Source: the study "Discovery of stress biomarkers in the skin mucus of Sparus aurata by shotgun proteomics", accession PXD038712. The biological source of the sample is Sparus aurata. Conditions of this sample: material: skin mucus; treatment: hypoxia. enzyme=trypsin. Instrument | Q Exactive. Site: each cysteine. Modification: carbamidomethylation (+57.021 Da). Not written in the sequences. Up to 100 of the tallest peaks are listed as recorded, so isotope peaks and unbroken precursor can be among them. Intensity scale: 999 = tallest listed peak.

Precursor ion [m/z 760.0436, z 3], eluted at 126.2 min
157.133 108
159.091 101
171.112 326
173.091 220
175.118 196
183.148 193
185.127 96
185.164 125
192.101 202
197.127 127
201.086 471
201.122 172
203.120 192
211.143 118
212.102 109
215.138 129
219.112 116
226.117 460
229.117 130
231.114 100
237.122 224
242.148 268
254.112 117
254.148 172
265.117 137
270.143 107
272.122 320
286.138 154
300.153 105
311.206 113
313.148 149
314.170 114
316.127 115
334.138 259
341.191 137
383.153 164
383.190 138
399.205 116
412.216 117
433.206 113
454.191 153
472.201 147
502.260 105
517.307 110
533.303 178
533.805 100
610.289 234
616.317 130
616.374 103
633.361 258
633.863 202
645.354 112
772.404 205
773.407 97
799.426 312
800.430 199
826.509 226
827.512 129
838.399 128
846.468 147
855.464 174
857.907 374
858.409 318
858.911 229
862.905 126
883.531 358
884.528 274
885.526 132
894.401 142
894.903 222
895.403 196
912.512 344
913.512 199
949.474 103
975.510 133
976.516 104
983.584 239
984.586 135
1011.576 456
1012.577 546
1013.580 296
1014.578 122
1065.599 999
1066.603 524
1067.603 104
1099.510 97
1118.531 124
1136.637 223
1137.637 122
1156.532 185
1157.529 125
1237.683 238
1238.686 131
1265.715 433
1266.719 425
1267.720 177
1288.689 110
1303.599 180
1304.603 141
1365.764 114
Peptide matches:
  YTSVIPTNVFGPHDNFNIDK	0.90
Molecular formula: C104H152N26O32
Calculated mass: 2277.1066 Da
From protein: GDP-L-fucose synthase (GFUS, A0A671UV42)
Residues: 240-259
Protein's organism: Sparus aurata
Order not shown by the fragments: Y1-T2, S3-I5, P6-V9, P12-H13, D14-K20
Peaks accounted for: y15²⁺ at 857.907, y15²⁺ M+1 at 858.409, b3-H2O at 334.138, y15²⁺ M+2 at 858.911, a2 at 237.122, y10 at 1156.532, y11 at 1303.599, y11 M+1 at 1304.603, b2 at 265.117, b9 at 975.510, y10 M+1 at 1157.529, y7²⁺ at 433.206, b9 M+1 at 976.516, y9 at 1099.510